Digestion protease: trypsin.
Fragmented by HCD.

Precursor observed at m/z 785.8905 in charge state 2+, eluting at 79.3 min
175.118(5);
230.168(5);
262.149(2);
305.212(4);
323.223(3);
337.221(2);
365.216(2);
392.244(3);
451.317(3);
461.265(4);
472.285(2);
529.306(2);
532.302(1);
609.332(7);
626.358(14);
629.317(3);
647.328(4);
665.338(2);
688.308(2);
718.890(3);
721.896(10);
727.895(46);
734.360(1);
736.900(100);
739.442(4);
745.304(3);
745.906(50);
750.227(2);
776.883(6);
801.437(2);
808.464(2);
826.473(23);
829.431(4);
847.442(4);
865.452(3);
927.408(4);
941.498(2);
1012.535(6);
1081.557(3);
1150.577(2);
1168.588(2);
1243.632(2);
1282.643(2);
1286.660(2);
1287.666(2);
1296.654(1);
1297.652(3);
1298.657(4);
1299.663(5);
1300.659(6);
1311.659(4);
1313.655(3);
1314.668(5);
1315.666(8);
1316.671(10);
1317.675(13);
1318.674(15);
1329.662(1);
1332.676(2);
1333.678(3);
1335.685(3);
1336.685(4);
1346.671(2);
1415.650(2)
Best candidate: [TMTpro]-SS[Phospho]ADSLPGPISR
Probability: 98%
Formula: C57[13C]7H109N16[15N]2O25P | Theoretical neutral mass: 1569.7724 Da | Error: -3.8 ppm | Explained intensity: 46% | Cleavages seen: 10 of 11 | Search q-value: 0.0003 | Observed mass: 1569.766 Da | Residues whose order the peaks leave open: P9-I10
Fragment ions: 175.118 = y1 | 262.149 = y2 | 472.285 = y4 | 529.306 = y5 | 626.358 = y6 | 739.442 = y7 | 826.473 = y8 | 941.498 = y9 | 1012.535 = y10 | 392.244 = b1 | 745.304 = b4 | 609.332 = y6-NH3 | 808.464 = y8-H2O | 1081.557 = y11-H3PO4 | 461.265 = b2-H3PO4 | 532.302 = b3-H3PO4 | 647.328 = b4-H3PO4 | 734.360 = b5-H3PO4 | 847.442 = b6-H3PO4 | 927.408 = b6-H2O | 736.900 = prec-H3PO4++ | 776.883 = prec-H2O++ | 365.216 = internal LPGP | 305.212 = whole tag